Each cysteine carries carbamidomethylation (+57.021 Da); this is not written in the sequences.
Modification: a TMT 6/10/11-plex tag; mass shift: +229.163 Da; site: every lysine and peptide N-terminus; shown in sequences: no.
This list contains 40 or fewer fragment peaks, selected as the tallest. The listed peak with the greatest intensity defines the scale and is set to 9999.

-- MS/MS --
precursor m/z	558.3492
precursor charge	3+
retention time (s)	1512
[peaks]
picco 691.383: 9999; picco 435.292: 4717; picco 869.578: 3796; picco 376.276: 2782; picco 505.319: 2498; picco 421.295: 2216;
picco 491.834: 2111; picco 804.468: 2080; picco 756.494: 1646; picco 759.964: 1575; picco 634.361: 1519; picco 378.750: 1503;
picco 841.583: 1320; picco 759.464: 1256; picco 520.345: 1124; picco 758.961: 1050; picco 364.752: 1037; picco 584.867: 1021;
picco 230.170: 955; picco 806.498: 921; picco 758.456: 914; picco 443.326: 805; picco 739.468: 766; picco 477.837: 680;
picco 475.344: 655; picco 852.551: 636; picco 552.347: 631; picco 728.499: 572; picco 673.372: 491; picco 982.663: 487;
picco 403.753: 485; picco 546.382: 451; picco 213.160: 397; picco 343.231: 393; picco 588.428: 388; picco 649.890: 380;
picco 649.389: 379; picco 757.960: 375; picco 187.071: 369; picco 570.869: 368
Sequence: RLVSALIGEEK
Conf.: 99%
Lower-ranked matches: none found
PTMs: only the fixed ones; Formula: C69[13C]8H135N17[15N]2O21; Theoretical neutral mass: 1672.0289 Da; Error: -1.9 ppm; Backbone bonds with an ion: 7 of 10; Organism: Homo sapiens; Neutral mass: 1672.026 Da
Peaks accounted for:
| m/z | ion |
|---|---|
| 376.276 | y1 +K |
| 505.319 | y2 +E |
| 634.361 | y3 +E |
| 691.383 | y4 +G |
| 804.468 | y5 +I |
| 343.231 | b4++ |
| 756.494 | b5 +A |
| 378.750 | b5++ |
| 869.578 | b6 +L |
| 435.292 | b6++ |
| 982.663 | b7 +I |
| 491.834 | b7++ |
| 520.345 | b8++ +G |
| 584.867 | b9++ +E |
| 649.389 | b10++ +E |
| 673.372 | y4-H2O |
| 739.468 | b5-NH3 |
| 852.551 | b6-NH3 |
| 728.499 | a5 |
| 841.583 | a6 |
| 552.347 | p-H2O+++ |
| 187.071 | internal GE |
| 213.160 | internal LV |
| 230.170 | whole tag |
| 649.890 | b10++ isotope |

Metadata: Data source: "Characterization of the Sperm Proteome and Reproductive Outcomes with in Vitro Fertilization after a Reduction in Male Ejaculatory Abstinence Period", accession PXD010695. Sample organism: Homo sapiens. Sample conditions: material: sperm from semen; clinical group: normal. Cleavage enzyme: trypsin. Acquired on Orbitrap Fusion with HCD.